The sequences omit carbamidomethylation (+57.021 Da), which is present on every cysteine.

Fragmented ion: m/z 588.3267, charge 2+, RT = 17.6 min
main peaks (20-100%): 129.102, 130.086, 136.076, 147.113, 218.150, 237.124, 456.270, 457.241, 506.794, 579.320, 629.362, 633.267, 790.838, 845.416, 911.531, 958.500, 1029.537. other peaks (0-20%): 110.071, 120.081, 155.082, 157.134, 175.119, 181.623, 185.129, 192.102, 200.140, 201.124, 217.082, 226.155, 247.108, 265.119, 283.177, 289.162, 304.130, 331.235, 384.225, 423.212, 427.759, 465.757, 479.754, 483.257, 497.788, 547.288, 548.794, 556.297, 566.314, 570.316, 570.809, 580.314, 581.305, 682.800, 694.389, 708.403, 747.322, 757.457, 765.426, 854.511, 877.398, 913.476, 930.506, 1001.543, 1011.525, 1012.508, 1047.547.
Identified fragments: 147.113: y1 +K, 218.150: y2 +A, 331.235: y3 +L, 629.362: y6 +PSN, 757.457: y7 +K, 854.511: y8 +P, 427.759: y8^2, 911.531: y9 +G, 456.270: y9^2, 506.794: y10^2 +T, 265.119: b2 +YT, 547.288: b5 +GPK, 845.416: b8 +PSN, 423.212: b8^2, 958.500: b9 +L, 479.754: b9^2, 1029.537: b10 +A, 129.102: y1-H2O, 130.086: y1-NH3, 200.140: y2-H2O, 201.124: y2-NH3, 497.788: y10-H2O^2, 247.108: b2-H2O, 304.130: b3-H2O, 1011.525: b10-H2O, 1012.508: b10-NH3, 237.124: a2, 930.506: a9, 1001.543: a10, 579.320: precursor-H2O^2, 155.082: internal-GP, 157.134: internal-LA-CO, 185.129: internal-LA, 226.155: internal-PK, 283.177: internal-GPK, 384.225: internal-TGPK, 483.257: internal-PSNLA, 136.076: imm(Y)
Suggested sequence: YTGPKPSNLAK
Chance of being right: 0.99
Next best: none close
Modified residues: none | Molecular formula: C53H86N14O16 | Share of listed intensity explained: 76% | Backbone bonds with an ion: 8 of 10 | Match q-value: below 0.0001 | Neutral mass: 1174.639 Da | Order not shown by the fragments: P6-N8

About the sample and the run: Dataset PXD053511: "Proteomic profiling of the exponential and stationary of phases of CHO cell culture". Sample: Cricetulus griseus. The sample: strain: CHO-K1GS (non-antibody producing); material: cell pellet; medium: CD FortiCHO with 4 mM L-glutamine; treatment: cycloheximide before harvest; dose: 100 µg/ml for 5 min; time: 96 h (exponential phase). enzyme=trypsin. Instrument = Orbitrap Eclipse; fragmentation = HCD.